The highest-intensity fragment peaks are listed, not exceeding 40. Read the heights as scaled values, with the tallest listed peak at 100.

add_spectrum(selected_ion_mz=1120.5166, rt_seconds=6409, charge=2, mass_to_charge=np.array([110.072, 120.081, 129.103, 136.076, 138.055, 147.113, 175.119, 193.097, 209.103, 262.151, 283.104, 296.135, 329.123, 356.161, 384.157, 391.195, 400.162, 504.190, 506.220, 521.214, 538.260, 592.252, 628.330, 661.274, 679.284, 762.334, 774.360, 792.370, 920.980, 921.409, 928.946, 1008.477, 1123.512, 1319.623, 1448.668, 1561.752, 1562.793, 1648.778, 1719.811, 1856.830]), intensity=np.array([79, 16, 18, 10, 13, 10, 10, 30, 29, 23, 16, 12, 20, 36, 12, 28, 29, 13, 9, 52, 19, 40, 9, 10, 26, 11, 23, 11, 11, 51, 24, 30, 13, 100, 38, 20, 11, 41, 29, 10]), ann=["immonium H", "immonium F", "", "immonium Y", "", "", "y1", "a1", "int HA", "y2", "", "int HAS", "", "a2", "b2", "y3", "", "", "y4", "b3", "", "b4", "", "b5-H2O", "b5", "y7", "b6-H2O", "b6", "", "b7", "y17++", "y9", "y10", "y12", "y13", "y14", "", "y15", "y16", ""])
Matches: {"[+57.0215]-YYHASLEPVDFVNAADESR": 0.75, "something unlisted": 0.25}

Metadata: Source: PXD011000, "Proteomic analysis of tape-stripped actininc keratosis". The sample is from Homo sapiens. Sample details: material: skin stratum corneum (tape strip); clinical group: actinic keratosis lesion. Peptides were generated by digestion with trypsin. Spectra were acquired by HCD fragmentation; the instrument was Q Exactive.